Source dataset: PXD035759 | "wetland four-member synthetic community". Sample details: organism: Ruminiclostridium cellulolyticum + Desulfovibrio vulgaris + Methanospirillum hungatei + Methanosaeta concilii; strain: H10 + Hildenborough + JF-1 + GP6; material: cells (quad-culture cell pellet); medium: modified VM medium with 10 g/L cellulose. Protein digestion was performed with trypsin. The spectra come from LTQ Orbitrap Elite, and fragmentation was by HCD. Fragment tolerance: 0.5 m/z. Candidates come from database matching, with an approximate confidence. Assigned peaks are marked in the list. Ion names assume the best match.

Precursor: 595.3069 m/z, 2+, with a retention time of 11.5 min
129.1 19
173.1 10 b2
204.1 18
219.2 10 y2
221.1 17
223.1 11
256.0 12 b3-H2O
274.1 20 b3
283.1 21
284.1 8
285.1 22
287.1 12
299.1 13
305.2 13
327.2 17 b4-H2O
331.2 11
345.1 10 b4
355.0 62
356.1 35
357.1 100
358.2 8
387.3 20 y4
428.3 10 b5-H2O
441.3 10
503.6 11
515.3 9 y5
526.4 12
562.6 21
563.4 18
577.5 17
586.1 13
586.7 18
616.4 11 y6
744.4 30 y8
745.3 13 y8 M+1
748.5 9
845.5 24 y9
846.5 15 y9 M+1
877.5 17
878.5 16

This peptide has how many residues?
It contains 13 residues.

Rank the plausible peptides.
GDTATGATKPATV
Confidence: 99%